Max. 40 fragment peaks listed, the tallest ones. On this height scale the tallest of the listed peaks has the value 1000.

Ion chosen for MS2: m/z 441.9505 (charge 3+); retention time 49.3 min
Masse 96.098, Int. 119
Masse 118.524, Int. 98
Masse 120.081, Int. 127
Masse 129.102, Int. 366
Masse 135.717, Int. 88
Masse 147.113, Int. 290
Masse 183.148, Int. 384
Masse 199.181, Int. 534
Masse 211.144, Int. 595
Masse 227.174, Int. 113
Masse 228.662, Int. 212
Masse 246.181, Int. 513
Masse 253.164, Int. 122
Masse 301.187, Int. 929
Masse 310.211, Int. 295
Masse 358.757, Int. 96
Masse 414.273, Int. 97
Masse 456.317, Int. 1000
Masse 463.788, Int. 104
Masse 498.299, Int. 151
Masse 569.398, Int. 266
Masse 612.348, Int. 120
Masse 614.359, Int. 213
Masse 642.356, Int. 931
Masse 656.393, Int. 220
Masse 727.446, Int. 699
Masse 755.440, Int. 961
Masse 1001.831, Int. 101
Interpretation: LRVESGIIPIVK
Estimated probability: 99%
Close rivals: none found
Modified residues: none
Molecular formula: C61H110N16O16
Explained intensity: 78%
Bonds covered: 6 of 11
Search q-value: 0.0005
Organism: Aspergillus brasiliensis
Residues the ladder does not order: L1-E4, S5-G6, P9-I10
Identified fragments: y1-H2O at 129.10 | y1 at 147.11 | internal-IP-CO at 183.15 | internal-II-CO at 199.18 | internal-IP at 211.14 | internal-II at 227.17 | y4²⁺ at 228.66 | y2 at 246.18 | b2-NH3 at 253.16 | internal-PIV at 310.21 | y4 at 456.32 | b4 at 498.30 | y5 at 569.40 | a6 at 614.36 | b6 at 642.36 | a7 at 727.45 | b7 at 755.44

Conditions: Species: Aspergillus brasiliensis CBS 101740. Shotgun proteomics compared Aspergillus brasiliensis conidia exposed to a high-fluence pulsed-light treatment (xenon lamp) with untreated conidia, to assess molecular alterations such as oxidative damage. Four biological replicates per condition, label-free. Sample conditions: strain: CBS 101740; material: conidia; treatment: untreated control; dose: 0 J/cm2. Protease for the digest: trypsin. Spectra were acquired on Q Exactive HF.